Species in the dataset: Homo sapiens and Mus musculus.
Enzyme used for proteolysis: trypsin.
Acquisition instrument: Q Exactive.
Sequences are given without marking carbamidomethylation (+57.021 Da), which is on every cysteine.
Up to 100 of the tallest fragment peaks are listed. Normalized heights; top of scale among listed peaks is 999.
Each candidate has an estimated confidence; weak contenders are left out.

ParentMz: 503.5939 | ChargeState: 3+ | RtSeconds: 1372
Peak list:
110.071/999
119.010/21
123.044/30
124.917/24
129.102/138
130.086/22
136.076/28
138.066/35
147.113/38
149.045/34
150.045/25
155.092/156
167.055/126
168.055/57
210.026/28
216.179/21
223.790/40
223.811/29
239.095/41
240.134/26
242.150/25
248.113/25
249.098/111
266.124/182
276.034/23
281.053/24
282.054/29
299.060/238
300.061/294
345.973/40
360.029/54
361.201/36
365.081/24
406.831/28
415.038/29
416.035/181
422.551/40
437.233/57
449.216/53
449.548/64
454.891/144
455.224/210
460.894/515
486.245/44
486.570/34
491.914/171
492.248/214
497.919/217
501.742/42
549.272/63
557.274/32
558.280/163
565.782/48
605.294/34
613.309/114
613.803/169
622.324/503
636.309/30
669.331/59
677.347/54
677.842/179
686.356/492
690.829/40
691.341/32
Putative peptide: HQLQEANRNRDK [90%]
Mods: none
Monoisotopic mass: 1507.7604 Da
Precursor error: -0.3 ppm
Explained intensity: 45%
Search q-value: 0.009
Stretches of unproven order: Q4-E5, A6-D11
Peak identities:
110.071 immonium H
129.102 y1-H2O
130.086 y1-NH3
147.113 y1
242.150 QL internal
248.113 b2-H2O
249.098 b2-NH3
266.124 b2
361.201 b3-H2O
437.233 y7^2
497.919 precursor-NH3^3
557.274 y9-NH3^2
565.782 y9^2
622.324 y10^2
636.309 b5
677.347 y11-H2O^2
677.842 y11-NH3^2
686.356 y11^2